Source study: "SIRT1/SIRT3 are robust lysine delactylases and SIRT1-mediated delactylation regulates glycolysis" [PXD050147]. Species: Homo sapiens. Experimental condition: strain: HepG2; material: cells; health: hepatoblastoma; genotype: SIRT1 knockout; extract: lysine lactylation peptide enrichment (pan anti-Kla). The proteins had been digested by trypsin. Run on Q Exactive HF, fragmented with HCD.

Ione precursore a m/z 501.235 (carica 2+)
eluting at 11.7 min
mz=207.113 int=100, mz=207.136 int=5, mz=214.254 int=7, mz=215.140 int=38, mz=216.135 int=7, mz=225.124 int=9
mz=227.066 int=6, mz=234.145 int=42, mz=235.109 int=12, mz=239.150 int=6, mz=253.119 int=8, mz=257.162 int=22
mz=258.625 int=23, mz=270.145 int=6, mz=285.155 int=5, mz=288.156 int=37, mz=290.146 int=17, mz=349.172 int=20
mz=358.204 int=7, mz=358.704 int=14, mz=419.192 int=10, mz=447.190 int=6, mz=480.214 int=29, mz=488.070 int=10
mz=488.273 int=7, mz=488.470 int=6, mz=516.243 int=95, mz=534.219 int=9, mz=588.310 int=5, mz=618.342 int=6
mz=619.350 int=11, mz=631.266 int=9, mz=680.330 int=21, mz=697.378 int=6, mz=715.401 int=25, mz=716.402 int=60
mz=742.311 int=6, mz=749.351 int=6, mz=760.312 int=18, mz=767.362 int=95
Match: AYSK[Lactyl]MDSK
Conf.: 90%
Mods: lactylation on K4; Share of listed intensity explained: 47%; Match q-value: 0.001; From protein: Zinc finger CCCH domain-containing protein 4 (ZC3H4, Q9UPT8); Location: 181-188; Organism: Homo sapiens; Precursor neutral mass: 1000.455 Da; Order taken from the database: A1-Y2, S7-K8
Peak assignments: 207.113 -> a2+, 767.362 -> y6+, 234.145 -> y2+, 288.156 -> int SK[Lactyl], 480.214 -> y4+, 680.330 -> y5+, 349.172 -> y3+, 235.109 -> b2+, 253.119 -> b4-NH3++, 216.135 -> y2-H2O+, 270.145 -> int SK[Lactyl]-H2O, 447.190 -> int K[Lactyl]MD, 749.351 -> y6-H2O+